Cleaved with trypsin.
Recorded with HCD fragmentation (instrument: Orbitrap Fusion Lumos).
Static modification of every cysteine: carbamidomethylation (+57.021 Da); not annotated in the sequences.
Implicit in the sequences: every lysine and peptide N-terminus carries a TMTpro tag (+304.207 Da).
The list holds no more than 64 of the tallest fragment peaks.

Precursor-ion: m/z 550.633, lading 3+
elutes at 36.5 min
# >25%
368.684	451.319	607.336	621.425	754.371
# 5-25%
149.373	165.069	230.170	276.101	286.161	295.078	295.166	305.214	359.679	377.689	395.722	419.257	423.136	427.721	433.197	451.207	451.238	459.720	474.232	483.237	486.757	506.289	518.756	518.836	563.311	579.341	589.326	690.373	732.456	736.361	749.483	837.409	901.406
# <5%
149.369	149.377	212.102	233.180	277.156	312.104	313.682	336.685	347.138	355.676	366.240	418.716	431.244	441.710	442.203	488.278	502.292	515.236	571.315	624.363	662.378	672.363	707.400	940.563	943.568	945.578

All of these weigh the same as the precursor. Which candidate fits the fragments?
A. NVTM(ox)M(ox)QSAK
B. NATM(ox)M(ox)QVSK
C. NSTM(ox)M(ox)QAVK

Answer: C

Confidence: very high, 99%
Matched peaks: 451.32 -> y1, 621.43 -> y3, 749.48 -> y4, 419.26 -> b1, 506.29 -> b2, 607.34 -> b3, 754.37 -> b4, 901.41 -> b5, 732.46 -> y4-NH3, 488.28 -> b2-H2O, 589.33 -> b3-H2O, 690.37 -> b4-CH4SO, 736.36 -> b4-H2O, 837.41 -> b5-CH4SO, 579.34 -> a3, 276.10 -> int(M(ox)Q), 295.08 -> int(M(ox)M(ox)), 347.14 -> int(M(ox)QA), 423.14 -> int(M(ox)M(ox)Q), 305.21 -> tag ion